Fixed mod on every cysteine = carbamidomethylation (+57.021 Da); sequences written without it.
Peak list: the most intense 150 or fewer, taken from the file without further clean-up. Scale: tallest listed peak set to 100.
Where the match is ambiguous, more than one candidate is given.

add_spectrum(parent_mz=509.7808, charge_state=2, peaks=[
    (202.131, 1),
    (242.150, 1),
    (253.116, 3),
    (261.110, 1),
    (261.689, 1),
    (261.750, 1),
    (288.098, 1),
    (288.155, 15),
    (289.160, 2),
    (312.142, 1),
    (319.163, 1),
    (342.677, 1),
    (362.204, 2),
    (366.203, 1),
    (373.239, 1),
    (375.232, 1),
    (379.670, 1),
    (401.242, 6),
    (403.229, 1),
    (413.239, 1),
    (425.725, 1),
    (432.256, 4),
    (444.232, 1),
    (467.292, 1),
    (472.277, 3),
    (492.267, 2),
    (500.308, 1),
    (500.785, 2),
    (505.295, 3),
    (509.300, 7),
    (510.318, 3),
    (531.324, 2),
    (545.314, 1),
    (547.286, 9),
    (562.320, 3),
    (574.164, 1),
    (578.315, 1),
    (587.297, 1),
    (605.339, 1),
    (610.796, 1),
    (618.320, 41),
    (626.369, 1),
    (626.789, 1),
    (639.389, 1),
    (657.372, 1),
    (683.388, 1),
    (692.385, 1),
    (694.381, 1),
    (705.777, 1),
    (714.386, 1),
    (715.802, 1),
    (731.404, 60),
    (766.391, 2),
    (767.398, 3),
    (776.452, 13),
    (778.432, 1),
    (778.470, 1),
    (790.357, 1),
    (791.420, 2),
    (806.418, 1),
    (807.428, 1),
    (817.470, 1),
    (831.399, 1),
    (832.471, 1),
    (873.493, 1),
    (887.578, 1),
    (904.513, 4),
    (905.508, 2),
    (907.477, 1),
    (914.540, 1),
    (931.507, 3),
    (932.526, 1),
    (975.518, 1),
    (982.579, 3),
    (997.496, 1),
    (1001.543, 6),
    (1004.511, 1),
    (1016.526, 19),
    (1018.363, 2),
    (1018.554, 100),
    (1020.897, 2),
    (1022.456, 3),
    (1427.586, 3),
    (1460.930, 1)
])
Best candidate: SK[+72.0211]IADGTVR
How sure: fairly confident, 90%
Could also be: none close
Formula: C42H75N13O16
Calculated monoisotopic mass: 1017.5455 Da
Intensity explained: 65%
Bonds covered: 5 of 8
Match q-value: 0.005
Protein: Aldo-keto reductase family 1 member C21 (Akr1c21, Q91WR5)
Protein positions: 67-75
Peak identities:
mz,ion
288.155,b2
289.160,b2 iso1
366.203,y7^2
373.239,a3
375.232,y3
401.242,b3
432.256,y4
472.277,b4
547.286,y5
587.297,b5
618.320,y6
714.386,y7-NH3
731.404,y7
1018.554,precursor

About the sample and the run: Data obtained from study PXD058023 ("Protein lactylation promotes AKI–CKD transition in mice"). Sample from Mus musculus. Enzymatic digestion was performed using trypsin. Acquired on timsTOF Pro. Peaks come from MaxQuant's processed lists, in which most multiply charged fragments are given as 1+.